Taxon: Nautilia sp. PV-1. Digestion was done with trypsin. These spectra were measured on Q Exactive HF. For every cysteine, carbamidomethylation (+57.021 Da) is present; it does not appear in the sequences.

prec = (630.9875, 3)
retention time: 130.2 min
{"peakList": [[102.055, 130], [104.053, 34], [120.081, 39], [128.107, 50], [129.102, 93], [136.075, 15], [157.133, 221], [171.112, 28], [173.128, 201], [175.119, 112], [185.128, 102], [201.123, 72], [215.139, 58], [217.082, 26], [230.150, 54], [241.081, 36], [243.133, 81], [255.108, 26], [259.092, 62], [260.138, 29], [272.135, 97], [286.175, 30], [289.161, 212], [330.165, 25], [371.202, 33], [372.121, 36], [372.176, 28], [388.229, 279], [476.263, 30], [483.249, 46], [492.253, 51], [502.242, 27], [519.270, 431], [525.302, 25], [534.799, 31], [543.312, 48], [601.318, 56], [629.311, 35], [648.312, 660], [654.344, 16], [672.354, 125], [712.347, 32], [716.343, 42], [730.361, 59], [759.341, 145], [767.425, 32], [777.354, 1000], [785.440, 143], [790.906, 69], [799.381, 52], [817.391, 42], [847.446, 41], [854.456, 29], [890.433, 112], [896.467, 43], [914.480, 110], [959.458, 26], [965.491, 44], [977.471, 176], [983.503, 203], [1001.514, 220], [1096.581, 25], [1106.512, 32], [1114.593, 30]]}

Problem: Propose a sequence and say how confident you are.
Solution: ALTKEELESIEEMVNR [99%]

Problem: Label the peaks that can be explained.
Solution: 175.12 -> y1, 289.16 -> y2, 388.23 -> y3, 519.27 -> y4, 260.14 -> y4 2+, 648.31 -> y5, 777.35 -> y6, 890.43 -> y7, 977.47 -> y8, 1106.51 -> y9, 185.13 -> b2, 286.18 -> b3, 543.31 -> b5, 672.35 -> b6, 785.44 -> b7, 914.48 -> b8, 1001.51 -> b9, 1114.59 -> b10, 272.14 -> y2-NH3, 371.20 -> y3-NH3, 502.24 -> y4-NH3, 759.34 -> y6-H2O, 959.46 -> y8-H2O, 525.30 -> b5-H2O, 654.34 -> b6-H2O, 767.43 -> b7-H2O, 896.47 -> b8-H2O, 983.50 -> b9-H2O, 492.25 -> b9-H2O 2+, 1096.58 -> b10-H2O, 157.13 -> a2, 173.13 -> internal-SI-CO, 201.12 -> internal-SI, 215.14 -> internal-LT, 217.08 -> internal-ES, 230.15 -> internal-TK, 241.08 -> internal-EE-H2O, 243.13 -> internal-EL, 259.09 -> internal-EE, 330.17 -> internal-LES, 372.18 -> internal-EEL, 102.06 -> immonium E, 104.05 -> immonium M

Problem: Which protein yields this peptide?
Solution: Alanine--tRNA ligase (alaS, B9L7F6, Nautilia profundicola), residues 597 to 612.